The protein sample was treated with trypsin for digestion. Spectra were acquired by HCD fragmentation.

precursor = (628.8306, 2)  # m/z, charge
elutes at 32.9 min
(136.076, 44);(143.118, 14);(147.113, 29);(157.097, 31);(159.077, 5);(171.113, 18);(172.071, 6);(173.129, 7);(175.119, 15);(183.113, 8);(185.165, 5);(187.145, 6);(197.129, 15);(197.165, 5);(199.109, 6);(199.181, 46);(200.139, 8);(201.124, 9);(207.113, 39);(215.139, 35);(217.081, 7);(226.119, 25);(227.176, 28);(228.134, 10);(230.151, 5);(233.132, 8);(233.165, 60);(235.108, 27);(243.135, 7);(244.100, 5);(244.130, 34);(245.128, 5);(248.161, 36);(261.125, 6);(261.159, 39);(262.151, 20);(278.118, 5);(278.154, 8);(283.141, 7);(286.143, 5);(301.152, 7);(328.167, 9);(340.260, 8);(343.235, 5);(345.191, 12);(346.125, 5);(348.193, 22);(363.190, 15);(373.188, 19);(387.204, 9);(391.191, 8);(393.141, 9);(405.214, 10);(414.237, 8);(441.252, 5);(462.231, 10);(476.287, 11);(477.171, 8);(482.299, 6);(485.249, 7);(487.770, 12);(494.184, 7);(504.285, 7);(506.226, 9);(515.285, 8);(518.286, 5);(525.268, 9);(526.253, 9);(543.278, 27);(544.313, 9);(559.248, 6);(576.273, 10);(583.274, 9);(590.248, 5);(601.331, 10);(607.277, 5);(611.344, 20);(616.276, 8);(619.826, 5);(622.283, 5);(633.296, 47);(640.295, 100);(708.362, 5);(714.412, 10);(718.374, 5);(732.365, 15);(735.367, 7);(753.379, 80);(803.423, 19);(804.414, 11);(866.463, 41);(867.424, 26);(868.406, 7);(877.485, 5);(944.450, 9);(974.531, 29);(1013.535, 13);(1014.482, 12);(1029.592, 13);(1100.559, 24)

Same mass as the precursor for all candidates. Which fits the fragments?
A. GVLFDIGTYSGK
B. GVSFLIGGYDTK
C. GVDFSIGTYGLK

B, that is, GVSFLIGGYDTK.

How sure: very high, 99%
Ions assigned: 136.076 Y immonium; 147.113 y1; 157.097 b2; 226.119 b3-H2O; 228.134 internal IGG; 230.151 y2-H2O; 244.130 b3; 248.161 y2; 348.193 internal SFL; 363.190 y3; 373.188 b4-H2O; 393.141 internal GGYD; 476.287 a5; 504.285 b5; 526.253 y4; 583.274 y5; 619.826 parent-H2O^2; 622.283 y6-H2O; 640.295 y6; 735.367 y7-H2O; 753.379 y7; 866.463 y8; 1013.535 y9; 1100.559 y10